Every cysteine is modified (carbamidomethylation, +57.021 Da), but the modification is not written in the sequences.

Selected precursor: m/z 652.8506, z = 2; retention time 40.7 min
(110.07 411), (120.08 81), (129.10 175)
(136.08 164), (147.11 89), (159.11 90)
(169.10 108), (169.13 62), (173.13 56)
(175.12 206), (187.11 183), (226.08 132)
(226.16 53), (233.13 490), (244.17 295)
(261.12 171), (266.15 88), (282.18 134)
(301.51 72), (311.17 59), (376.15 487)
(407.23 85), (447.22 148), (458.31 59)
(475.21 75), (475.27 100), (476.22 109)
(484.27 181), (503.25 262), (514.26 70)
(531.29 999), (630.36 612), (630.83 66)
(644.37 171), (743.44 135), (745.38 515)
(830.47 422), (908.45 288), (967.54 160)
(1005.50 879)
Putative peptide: VSIPYDVPTSAR
Chance of being right: 0.99
Formula: C58H93N15O19; Theoretical neutral mass: 1303.6772 Da; Precursor mass error: +7.2 ppm; Intensity explained: 63%; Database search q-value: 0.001; Source protein: SAM-dependent methyltransferase (OGH68_19175, A0ABY6IBZ1); Location: 10-21; Organism: Streptomyces peucetius
Annotation: 136.08 is immonium Y, 159.11 is a2, 169.10 is b2-H2O, 175.12 is y1, 187.11 is b2, 233.13 is internal-PY-CO, 261.12 is internal-PY, 282.18 is b3-H2O, 376.15 is internal-PYD, 503.25 is y9++, 514.26 is y5-NH3, 531.29 is y5, 630.36 is y6, 745.38 is y7, 908.45 is y8, 1005.50 is y9

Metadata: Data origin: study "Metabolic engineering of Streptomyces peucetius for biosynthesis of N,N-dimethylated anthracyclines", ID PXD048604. The sample was taken from Streptomyces peucetius subsp. caesius. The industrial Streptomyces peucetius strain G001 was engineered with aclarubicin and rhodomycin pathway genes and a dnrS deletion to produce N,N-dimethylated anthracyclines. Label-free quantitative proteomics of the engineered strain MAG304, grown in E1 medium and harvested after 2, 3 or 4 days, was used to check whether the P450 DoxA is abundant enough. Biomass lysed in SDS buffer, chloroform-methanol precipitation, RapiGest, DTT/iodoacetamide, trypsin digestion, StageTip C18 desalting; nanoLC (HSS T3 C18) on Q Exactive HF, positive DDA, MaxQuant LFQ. Protease: trypsin. The spectra come from Q Exactive HF, and fragmentation was by HCD.